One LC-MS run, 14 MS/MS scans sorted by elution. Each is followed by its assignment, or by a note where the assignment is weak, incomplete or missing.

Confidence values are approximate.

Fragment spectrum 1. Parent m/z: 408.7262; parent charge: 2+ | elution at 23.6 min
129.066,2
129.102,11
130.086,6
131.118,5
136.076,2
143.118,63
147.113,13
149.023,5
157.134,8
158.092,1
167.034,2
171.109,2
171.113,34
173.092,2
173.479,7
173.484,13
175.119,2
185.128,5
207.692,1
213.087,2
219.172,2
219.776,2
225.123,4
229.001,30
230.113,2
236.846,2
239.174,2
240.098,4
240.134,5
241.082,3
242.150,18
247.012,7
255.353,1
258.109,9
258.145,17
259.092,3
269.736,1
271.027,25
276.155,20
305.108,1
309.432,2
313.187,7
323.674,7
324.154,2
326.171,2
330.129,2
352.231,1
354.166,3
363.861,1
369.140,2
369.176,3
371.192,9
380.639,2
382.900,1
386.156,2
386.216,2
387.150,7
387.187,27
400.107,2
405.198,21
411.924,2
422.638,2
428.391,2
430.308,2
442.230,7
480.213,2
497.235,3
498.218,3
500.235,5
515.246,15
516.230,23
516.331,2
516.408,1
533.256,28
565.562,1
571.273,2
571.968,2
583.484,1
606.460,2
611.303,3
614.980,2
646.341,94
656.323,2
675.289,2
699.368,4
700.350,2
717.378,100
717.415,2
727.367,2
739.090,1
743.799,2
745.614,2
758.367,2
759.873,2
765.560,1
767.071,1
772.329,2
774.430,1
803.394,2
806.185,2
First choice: VALQEEK (0.99)
Chemical formula: C35H61N9O13 | Calculated monoisotopic mass: 815.4389 Da | Backbone bonds with an ion: 6 of 6 | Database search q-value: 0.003 | Order not fixed by the main ion series: none
Labelled peaks:
147.113,y1
276.155,y2
405.198,y3
533.256,y4
646.341,y5
323.674,y5^2+
717.378,y6
171.113,b2
129.102,y1-H2O
130.086,y1-NH3
258.145,y2-H2O
387.187,y3-H2O
515.246,y4-H2O
516.230,y4-NH3
699.368,y6-H2O
700.350,y6-NH3
143.118,a2
157.134,internal AL-CO
185.128,internal AL
230.113,internal QE-CO
240.098,internal QE-H2O
241.082,internal EE-H2O
242.150,internal LQ
258.109,internal QE
259.092,internal EE
313.187,internal ALQ
369.140,internal QEE-H2O
371.192,internal LQE
387.150,internal QEE
442.230,internal ALQE
500.235,internal LQEE

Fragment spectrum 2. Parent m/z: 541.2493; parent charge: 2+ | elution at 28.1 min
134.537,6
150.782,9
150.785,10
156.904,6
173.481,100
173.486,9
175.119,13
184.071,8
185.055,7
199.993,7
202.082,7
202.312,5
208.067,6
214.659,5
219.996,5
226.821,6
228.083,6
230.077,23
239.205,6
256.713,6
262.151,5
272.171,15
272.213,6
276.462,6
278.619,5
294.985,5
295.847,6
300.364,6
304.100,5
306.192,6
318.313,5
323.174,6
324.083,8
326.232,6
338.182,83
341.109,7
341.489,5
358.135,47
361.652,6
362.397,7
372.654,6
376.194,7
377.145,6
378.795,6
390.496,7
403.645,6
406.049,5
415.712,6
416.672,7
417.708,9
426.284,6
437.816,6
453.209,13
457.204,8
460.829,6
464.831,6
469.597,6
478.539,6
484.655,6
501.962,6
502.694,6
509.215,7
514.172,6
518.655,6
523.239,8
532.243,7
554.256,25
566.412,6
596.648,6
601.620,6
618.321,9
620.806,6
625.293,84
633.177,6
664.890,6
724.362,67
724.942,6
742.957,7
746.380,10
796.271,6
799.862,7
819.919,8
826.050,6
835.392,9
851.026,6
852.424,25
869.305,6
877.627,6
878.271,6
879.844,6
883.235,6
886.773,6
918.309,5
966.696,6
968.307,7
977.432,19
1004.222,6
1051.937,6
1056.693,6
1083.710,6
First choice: NDQVATDYR (0.99)
Chemical formula: C44H68N14O18 | Calculated monoisotopic mass: 1080.4836 Da | Backbone bonds with an ion: 7 of 8 | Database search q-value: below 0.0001 | Order not fixed by the main ion series: N1-D2
Labelled peaks:
175.119,y1
338.182,y2
453.209,y3
554.256,y4
625.293,y5
724.362,y6
852.424,y7
230.077,b2
358.135,b3
457.204,b4
835.392,y7-NH3
417.708,y7-H2O^2+
341.109,b3-NH3
202.082,a2
532.243,p-H2O^2+

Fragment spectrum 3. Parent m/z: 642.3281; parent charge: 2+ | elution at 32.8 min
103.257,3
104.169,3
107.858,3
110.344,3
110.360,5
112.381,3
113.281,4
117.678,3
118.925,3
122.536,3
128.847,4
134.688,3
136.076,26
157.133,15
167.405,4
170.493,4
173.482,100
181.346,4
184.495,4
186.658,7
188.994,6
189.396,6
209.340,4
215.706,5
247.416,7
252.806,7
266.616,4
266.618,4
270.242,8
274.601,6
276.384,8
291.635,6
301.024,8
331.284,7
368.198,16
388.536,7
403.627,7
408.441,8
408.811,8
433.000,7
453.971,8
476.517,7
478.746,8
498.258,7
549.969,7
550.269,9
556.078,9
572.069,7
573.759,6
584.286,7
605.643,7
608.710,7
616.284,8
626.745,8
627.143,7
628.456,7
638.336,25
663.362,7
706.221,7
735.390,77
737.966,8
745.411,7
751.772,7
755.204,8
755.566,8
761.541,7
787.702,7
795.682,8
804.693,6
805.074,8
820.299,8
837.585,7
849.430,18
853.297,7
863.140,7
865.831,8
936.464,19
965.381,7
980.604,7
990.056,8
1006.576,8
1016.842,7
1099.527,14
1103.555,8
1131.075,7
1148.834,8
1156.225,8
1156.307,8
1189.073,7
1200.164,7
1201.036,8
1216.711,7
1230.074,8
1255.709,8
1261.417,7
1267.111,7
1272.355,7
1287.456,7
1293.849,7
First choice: ALYSNPPTHGAR (0.90)
Chemical formula: C56H86N18O17 | Calculated monoisotopic mass: 1282.6418 Da | Backbone bonds with an ion: 5 of 11 | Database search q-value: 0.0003 | Order not fixed by the main ion series: A1-L2, P7-R12
Labelled peaks:
638.336,y6
735.390,y7
368.198,y7^2+
849.430,y8
936.464,y9
1099.527,y10
550.269,y10^2+
157.133,a2
136.076,imm(Y)

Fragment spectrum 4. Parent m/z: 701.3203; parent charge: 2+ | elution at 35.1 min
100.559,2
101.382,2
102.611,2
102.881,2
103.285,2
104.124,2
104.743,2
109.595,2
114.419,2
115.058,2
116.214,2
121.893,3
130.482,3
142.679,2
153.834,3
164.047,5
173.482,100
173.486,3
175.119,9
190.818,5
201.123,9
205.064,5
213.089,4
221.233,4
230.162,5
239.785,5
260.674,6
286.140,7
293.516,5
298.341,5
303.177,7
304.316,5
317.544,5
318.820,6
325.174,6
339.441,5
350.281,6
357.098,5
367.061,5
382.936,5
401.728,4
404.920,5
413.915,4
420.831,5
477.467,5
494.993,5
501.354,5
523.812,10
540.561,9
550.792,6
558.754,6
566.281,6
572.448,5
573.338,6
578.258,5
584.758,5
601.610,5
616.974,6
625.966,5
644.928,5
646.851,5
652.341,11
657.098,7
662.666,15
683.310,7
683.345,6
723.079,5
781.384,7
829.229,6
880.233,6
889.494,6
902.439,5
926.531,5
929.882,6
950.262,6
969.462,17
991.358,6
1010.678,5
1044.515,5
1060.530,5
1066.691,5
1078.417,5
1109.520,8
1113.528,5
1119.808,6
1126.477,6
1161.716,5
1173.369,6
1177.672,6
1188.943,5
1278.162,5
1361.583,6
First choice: VEGM[Oxidation]STESYVQR (0.90)
Chemical formula: C57H92N16O23S | Calculated monoisotopic mass: 1400.6242 Da | Backbone bonds with an ion: 6 of 11 | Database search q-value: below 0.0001 | Order not fixed by the main ion series: V1-G3, S5-T6, S8-V10
Labelled peaks:
175.119,y1
303.177,y2
652.341,y5
781.384,y6
969.462,y8
558.754,y9^2+
286.140,b3
1109.520,y10-CH4SO
578.258,y10-H2O^2+
201.123,a2

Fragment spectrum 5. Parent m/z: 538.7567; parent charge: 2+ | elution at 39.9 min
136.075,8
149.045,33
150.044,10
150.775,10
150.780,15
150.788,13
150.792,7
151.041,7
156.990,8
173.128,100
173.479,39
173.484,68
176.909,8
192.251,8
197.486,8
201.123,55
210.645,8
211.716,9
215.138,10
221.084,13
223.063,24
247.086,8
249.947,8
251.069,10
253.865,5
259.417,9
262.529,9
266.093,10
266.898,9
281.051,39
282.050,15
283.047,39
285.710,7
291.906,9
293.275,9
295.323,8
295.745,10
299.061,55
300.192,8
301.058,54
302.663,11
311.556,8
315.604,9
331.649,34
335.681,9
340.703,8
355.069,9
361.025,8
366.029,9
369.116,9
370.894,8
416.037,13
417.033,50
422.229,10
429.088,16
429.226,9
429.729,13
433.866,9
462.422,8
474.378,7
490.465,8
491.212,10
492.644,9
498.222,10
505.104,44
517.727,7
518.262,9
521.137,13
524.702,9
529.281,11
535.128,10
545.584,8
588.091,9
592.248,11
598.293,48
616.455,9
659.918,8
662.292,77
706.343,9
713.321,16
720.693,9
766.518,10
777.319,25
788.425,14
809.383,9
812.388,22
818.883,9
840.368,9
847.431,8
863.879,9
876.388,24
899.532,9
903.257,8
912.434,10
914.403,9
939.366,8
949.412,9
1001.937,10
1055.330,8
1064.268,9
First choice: SLVDPEGGM[Oxidation]R (0.90)
Chemical formula: C43H73N13O17S | Calculated monoisotopic mass: 1075.4968 Da | Backbone bonds with an ion: 3 of 9 | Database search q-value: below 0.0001 | Order not fixed by the main ion series: S1-L2, P5-R10
Labelled peaks:
662.292,y6
331.649,y6^2+
777.319,y7
876.388,y8
201.123,b2
300.192,b3
598.293,y6-CH4SO
713.321,y7-CH4SO
812.388,y8-CH4SO
173.128,a2

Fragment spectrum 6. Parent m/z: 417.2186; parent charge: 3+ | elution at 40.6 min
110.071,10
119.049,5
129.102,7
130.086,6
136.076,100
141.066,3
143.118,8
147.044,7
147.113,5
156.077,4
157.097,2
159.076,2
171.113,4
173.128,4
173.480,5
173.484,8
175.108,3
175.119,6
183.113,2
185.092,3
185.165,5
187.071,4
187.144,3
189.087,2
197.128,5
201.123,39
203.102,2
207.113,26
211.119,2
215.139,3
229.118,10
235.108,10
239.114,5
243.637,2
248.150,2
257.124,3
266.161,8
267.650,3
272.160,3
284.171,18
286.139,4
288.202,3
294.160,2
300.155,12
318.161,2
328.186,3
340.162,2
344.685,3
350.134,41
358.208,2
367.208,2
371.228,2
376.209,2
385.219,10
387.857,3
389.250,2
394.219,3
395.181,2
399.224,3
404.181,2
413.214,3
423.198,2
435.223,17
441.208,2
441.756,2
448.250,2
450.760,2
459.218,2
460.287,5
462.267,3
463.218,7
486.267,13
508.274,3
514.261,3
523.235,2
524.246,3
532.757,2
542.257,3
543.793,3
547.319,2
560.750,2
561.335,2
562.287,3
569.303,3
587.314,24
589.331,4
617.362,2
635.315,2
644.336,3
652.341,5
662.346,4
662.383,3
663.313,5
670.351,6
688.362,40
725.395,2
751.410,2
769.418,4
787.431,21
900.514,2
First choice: YADIVTTTTHK (0.99)
Chemical formula: C55H88N14O19 | Calculated monoisotopic mass: 1248.6350 Da | Backbone bonds with an ion: 10 of 10 | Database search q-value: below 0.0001 | Order not fixed by the main ion series: none
Labelled peaks:
147.113,y1
284.171,y2
385.219,y3
486.267,y4
243.637,y4^2+
587.314,y5
294.160,y5^2+
688.362,y6
344.685,y6^2+
787.431,y7
394.219,y7^2+
900.514,y8
450.760,y8^2+
508.274,y9^2+
543.793,y10^2+
235.108,b2
350.134,b3
463.218,b4
562.287,b5
129.102,y1-H2O
130.086,y1-NH3
266.161,y2-H2O
367.208,y3-H2O
569.303,y5-H2O
670.351,y6-H2O
769.418,y7-H2O
441.756,y8-H2O^2+
207.113,a2
435.223,a4
159.076,internal AD-CO
173.128,internal VT-CO
175.108,internal TT-CO
183.113,internal VT-H2O
185.092,internal TT-H2O
187.071,internal AD
201.123,internal VT
203.102,internal TT
211.119,internal TH-CO
229.118,internal DI
239.114,internal TH
300.155,internal ADI
328.186,internal DIV
340.162,internal TTH
399.224,internal ADIV
441.208,internal TTTH
110.071,imm(H)
136.076,imm(Y)

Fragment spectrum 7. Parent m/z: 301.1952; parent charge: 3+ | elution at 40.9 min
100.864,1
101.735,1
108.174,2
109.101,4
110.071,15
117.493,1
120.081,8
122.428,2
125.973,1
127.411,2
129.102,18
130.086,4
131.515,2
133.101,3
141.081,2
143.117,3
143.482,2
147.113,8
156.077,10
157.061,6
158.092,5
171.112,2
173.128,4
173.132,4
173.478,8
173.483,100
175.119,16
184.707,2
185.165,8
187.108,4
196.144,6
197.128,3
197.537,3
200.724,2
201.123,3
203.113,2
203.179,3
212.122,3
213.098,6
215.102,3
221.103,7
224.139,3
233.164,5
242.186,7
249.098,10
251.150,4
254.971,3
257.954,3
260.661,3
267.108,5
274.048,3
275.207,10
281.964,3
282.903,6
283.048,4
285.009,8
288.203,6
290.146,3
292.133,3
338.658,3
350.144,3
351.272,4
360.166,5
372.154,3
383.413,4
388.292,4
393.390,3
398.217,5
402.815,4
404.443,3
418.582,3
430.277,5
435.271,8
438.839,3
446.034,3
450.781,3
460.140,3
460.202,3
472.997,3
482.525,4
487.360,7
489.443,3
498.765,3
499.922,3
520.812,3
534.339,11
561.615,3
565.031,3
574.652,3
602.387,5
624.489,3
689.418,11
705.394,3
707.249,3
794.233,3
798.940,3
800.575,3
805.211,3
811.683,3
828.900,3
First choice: VLSDVIKK (0.90)
Chemical formula: C41H76N10O12 | Calculated monoisotopic mass: 900.5644 Da | Backbone bonds with an ion: 6 of 7 | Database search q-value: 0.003 | Order not fixed by the main ion series: V1-L2
Labelled peaks:
147.113,y1
275.207,y2
388.292,y3
487.360,y4
602.387,y5
689.418,y6
129.102,y1-H2O
130.086,y1-NH3
185.165,a2

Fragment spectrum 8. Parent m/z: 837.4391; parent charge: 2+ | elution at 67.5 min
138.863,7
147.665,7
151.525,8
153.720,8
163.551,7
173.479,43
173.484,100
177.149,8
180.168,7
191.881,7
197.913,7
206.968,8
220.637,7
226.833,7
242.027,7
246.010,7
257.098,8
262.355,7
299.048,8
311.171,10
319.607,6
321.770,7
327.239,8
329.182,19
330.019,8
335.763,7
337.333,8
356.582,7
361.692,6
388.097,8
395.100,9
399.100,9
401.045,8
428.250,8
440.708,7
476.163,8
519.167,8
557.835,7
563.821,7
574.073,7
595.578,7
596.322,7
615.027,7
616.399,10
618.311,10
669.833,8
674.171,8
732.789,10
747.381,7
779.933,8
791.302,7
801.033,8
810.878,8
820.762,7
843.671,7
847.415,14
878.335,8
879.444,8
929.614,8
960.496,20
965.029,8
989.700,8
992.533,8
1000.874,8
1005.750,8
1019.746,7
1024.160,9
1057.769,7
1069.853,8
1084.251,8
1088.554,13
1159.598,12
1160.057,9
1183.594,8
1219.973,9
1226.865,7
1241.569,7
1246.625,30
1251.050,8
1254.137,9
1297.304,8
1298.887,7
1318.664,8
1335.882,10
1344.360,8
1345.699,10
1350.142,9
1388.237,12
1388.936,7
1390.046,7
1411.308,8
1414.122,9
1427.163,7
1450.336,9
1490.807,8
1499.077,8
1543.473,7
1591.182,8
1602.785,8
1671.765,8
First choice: LSQVSAQLTQAEEAAK (0.90)
Chemical formula: C70H120N20O27 | Calculated monoisotopic mass: 1672.8632 Da | Backbone bonds with an ion: 7 of 15 | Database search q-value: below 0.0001 | Order not fixed by the main ion series: L1-Q3, T9-Q10, A11-K16
Labelled peaks:
618.311,y6
847.415,y8
960.496,y9
1088.554,y10
1159.598,y11
1246.625,y12
1345.699,y13
329.182,b3
428.250,b4
311.171,b3-H2O

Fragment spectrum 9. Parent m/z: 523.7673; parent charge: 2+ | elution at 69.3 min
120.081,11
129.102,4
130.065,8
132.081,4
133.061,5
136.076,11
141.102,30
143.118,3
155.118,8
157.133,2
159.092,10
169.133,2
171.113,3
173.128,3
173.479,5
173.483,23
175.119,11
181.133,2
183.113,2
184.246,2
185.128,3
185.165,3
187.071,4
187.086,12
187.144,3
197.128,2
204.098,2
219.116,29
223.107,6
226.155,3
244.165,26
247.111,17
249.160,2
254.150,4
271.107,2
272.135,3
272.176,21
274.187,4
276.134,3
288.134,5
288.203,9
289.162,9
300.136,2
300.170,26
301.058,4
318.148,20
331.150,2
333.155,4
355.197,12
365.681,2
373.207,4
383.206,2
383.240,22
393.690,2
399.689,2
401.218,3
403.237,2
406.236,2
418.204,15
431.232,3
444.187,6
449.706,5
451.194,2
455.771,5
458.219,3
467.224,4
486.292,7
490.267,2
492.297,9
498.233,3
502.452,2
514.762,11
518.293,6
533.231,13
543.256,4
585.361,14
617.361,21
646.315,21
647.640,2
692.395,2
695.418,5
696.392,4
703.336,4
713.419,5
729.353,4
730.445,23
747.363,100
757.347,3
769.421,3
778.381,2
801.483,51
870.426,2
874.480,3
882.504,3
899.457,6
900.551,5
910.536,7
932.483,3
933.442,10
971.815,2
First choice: LWTLDENR (0.99)
Chemical formula: C46H71N13O15 | Calculated monoisotopic mass: 1045.5193 Da | Backbone bonds with an ion: 7 of 7 | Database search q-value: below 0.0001 | Order not fixed by the main ion series: none
Labelled peaks:
175.119,y1
289.162,y2
418.204,y3
533.231,y4
646.315,y5
747.363,y6
933.442,y7
467.224,y7^2+
300.170,b2
401.218,b3
272.135,y2-NH3
729.353,y6-H2O
458.219,y7-H2O^2+
383.206,b3-H2O
272.176,a2
514.762,p-H2O^2+
159.092,imm(W)
Probable co-eluting peptide: EGFQVLEPK (2+), giving b2 187.071, y2 244.165, y3 373.207, y4 486.292, y5 585.361, y6 713.419

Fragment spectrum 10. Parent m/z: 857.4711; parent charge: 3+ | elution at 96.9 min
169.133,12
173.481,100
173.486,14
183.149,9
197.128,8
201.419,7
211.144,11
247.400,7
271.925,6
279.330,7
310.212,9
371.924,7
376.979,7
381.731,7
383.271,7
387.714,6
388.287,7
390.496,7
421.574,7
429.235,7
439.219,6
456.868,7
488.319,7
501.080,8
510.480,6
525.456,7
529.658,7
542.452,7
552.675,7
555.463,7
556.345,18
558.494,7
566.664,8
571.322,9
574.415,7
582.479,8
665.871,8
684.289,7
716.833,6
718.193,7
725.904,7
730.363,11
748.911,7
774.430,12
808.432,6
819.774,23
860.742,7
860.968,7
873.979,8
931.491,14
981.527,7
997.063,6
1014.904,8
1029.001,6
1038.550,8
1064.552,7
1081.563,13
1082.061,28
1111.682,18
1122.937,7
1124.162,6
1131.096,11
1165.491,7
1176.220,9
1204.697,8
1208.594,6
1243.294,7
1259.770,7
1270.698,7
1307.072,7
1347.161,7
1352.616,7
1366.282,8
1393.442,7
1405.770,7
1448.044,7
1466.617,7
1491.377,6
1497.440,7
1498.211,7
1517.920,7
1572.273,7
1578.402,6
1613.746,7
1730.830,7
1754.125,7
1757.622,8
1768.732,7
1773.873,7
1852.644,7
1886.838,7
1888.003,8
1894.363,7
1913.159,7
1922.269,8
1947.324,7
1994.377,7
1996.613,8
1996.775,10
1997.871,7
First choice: IPVVSNVDAQPHSDPAVIKDILSR (0.90)
Chemical formula: C113H188N32O36 | Calculated monoisotopic mass: 2569.3864 Da | Backbone bonds with an ion: 10 of 23 | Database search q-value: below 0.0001 | Order not fixed by the main ion series: S5-V7, A9-Q10, H12-D14, P15-D20, I21-R24
Labelled peaks:
488.319,y4
1111.682,y10
556.345,y10^2+
725.904,y13^2+
774.430,y14^2+
873.979,y16^2+
931.491,y17^2+
1081.563,y20^2+
1131.096,y21^2+
819.774,y23^3+
211.144,b2
310.212,b3
730.363,b14^2+
183.149,a2
1082.061,y20^2+ iso1

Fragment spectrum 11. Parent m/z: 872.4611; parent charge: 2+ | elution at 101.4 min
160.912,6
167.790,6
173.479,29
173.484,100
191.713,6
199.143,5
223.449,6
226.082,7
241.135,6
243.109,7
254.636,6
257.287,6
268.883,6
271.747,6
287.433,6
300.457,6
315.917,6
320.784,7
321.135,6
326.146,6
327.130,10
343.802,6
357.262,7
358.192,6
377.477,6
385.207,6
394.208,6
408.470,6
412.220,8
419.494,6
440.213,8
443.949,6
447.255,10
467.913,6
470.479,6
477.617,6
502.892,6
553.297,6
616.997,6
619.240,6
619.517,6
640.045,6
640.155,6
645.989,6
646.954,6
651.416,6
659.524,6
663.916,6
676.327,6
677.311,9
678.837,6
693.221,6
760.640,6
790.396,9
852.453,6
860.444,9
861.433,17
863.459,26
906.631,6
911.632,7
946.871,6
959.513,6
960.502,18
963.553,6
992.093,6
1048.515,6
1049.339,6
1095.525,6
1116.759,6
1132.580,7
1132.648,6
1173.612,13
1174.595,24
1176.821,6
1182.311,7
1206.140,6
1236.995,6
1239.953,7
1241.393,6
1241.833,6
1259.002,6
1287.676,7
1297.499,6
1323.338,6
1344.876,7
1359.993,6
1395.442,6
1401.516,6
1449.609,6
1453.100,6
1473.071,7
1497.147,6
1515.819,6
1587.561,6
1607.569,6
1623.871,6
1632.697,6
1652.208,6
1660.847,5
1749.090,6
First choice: QSELLAAAVAAEC[Carbamidomethyl]VRR (0.85)
Chemical formula: C72H126N24O24S | Calculated monoisotopic mass: 1742.9098 Da | Backbone bonds with an ion: 4 of 15 | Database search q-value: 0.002 | Order not fixed by the main ion series: Q1-L5, A11-R16
Labelled peaks:
790.396,y6
861.433,y7
960.502,y8
1173.612,y11
327.130,b3-H2O
440.213,b4-H2O
553.297,b5-H2O
863.459,p-H2O^2+
Probable co-eluting peptide: QNTLLDVVAINDSGGVK (2+), giving b2 243.109, y5 447.255, y7 676.327, y9 860.444, y10 959.513

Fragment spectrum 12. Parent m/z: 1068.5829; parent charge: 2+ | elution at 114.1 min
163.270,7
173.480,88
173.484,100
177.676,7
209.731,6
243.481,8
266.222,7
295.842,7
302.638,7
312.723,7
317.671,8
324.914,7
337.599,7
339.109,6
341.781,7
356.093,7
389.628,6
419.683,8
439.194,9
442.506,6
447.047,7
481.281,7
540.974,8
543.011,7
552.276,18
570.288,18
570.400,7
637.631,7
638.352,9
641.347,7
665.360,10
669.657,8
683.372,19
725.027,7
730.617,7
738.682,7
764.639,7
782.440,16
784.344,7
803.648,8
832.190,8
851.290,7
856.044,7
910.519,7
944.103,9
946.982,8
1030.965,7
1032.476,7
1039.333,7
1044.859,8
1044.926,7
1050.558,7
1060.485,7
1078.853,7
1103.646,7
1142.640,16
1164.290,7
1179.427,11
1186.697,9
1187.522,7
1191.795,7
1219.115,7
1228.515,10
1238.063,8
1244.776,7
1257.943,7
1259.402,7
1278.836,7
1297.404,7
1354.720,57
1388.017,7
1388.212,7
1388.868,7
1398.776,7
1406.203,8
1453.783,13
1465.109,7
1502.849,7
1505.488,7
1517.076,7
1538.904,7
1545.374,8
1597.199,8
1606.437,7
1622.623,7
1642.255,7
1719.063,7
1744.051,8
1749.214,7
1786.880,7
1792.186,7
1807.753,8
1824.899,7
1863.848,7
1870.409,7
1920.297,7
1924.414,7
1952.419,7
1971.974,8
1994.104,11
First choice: EAGAAGLLVPDLPLEETVSVR (0.60)
Labelled peaks:
1142.640,y10
1354.720,y12
1453.783,y13
570.288,b7
683.372,b8
782.440,b9
439.194,b6-H2O
552.276,b7-H2O
665.360,b8-H2O

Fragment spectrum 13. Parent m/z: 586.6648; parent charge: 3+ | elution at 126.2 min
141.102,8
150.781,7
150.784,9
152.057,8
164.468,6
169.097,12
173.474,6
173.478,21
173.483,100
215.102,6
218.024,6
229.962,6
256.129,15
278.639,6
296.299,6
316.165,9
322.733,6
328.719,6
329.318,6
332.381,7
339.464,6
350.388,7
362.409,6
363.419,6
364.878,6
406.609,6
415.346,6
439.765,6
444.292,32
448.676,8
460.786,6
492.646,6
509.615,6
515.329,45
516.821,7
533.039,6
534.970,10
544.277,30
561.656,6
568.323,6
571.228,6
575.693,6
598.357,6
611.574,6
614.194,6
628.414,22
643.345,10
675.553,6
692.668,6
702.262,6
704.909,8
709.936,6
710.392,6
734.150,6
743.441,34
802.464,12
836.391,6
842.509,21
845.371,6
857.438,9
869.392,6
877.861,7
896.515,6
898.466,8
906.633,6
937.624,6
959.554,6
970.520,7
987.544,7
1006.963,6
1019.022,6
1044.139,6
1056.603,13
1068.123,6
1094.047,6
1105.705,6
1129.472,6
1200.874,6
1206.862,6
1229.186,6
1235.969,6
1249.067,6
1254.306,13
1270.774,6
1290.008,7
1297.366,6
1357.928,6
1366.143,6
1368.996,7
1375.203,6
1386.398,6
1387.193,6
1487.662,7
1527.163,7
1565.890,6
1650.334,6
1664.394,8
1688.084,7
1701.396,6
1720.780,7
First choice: SSVPAFLDVVDIAGLVR (0.90)
Chemical formula: C80H132N20O24 | Calculated monoisotopic mass: 1756.9723 Da | Backbone bonds with an ion: 6 of 16 | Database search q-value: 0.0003 | Order not fixed by the main ion series: S1-L7, D8-V9, G14-R17
Labelled peaks:
444.292,y4
515.329,y5
628.414,y6
743.441,y7
842.509,y8
1056.603,y10
1565.890,y15-H2O
256.129,b3-H2O
898.466,b9-H2O
316.165,internal PAF
544.277,internal PAFLD
643.345,internal PAFLDV

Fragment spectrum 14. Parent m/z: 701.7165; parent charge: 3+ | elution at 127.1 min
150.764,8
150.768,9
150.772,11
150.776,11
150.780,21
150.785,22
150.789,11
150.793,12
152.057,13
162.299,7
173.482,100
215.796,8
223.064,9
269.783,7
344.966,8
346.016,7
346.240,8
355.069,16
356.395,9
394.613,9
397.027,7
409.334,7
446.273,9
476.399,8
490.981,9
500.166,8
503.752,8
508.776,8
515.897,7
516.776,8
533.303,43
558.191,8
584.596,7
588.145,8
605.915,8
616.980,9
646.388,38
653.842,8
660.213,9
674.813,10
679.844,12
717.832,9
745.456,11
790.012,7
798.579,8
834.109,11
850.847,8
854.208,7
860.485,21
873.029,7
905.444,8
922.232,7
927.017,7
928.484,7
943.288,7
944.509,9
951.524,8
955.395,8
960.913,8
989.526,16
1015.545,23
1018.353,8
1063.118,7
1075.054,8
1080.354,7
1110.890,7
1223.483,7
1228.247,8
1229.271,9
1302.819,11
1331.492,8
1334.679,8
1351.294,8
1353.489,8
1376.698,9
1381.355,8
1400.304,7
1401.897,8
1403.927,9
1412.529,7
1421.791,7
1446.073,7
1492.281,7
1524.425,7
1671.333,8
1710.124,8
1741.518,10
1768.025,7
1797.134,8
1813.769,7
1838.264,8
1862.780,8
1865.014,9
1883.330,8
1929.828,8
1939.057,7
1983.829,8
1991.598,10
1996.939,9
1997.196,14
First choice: ETDKPFLLAVEDVLSITGR (0.90)
Chemical formula: C94H155N23O31 | Calculated monoisotopic mass: 2102.1259 Da | Backbone bonds with an ion: 8 of 18 | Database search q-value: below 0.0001 | Order not fixed by the main ion series: E1-L8, I16-R19
Labelled peaks:
446.273,y4
533.303,y5
646.388,y6
745.456,y7
860.485,y8
989.526,y9
944.509,b8
1015.545,b9
679.844,b12^2+

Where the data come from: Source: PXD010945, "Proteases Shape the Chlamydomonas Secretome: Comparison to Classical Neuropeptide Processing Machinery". Organism: Chlamydomonas reinhardtii. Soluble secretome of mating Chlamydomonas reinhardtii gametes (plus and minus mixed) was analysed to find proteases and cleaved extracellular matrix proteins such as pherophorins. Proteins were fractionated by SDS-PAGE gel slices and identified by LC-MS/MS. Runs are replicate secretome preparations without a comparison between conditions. Recorded for this sample: material: soluble secretome of mating gametes; extract: SDS-PAGE gel slice, tryptic digest. Cleaved with trypsin. Mass spectrometer: Orbitrap Fusion. Fragmentation method: HCD.